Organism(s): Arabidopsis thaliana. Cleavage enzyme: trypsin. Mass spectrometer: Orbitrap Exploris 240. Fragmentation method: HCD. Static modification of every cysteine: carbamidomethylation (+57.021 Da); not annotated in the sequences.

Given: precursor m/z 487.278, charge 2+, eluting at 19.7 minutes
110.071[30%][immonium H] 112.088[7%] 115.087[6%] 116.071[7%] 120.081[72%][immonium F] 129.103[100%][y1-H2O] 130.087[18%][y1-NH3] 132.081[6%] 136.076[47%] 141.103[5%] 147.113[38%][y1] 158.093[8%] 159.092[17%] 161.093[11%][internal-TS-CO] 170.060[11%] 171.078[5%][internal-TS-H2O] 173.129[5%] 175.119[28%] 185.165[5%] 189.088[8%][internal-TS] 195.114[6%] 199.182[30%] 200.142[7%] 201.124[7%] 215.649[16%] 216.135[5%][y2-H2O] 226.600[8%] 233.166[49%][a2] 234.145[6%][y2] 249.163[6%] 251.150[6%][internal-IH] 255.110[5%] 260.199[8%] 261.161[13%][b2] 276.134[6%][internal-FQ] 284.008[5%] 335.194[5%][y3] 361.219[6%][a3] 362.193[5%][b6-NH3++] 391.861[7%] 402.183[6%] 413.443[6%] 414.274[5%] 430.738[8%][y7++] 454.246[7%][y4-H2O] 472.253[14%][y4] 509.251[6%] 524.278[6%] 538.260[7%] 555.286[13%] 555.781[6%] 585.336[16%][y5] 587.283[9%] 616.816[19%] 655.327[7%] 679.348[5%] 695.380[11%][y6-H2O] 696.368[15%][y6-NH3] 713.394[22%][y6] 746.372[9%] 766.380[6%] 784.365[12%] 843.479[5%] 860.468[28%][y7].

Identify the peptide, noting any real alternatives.
* IFQIHTSK (confidence 0.99)

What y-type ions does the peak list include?
y1, y2, y3, y4, y5, y6 and y7.